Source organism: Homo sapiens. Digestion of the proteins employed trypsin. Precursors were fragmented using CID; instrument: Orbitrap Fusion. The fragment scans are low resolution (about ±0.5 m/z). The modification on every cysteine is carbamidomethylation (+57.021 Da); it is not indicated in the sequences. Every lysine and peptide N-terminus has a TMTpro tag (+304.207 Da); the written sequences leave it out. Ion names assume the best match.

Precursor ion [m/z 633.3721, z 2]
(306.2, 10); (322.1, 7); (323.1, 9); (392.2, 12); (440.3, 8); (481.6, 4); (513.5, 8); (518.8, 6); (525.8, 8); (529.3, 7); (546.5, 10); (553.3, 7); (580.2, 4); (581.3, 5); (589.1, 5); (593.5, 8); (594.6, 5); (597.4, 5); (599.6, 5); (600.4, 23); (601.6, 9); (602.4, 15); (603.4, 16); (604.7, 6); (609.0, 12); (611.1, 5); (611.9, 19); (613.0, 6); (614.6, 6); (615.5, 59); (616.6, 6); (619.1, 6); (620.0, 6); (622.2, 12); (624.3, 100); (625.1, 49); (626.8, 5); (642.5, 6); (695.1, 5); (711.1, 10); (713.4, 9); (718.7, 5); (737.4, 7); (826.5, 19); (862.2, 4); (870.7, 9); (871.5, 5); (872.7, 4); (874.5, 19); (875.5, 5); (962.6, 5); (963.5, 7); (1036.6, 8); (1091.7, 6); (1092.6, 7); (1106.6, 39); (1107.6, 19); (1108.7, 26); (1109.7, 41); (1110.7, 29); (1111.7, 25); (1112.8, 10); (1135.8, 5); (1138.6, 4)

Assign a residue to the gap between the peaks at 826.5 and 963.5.
Peak-to-peak difference 137.0; matches histidine (H), residue mass 137.1.

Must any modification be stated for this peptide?
None to report.

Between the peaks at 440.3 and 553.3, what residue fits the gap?
The distance between the peaks is 113.0, which fits the residue mass of leucine or isoleucine (L/I), 113.1.

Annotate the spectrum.
440.3: y3 +HQR | 553.3: y4 +I | 737.4: y6 +LA | 874.5: y7 +H | 392.2: b1 +S | 529.3: b2 +H | 642.5: b3 +L | 713.4: b4 +A | 826.5: b5 +I | 963.5: b6 +H | 1091.7: b7 +Q | 546.5: b7++ | 875.5: y7 isotope

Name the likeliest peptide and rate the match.
SHLAIHQR (99%)

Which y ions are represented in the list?
y3, y4, y6 and y7.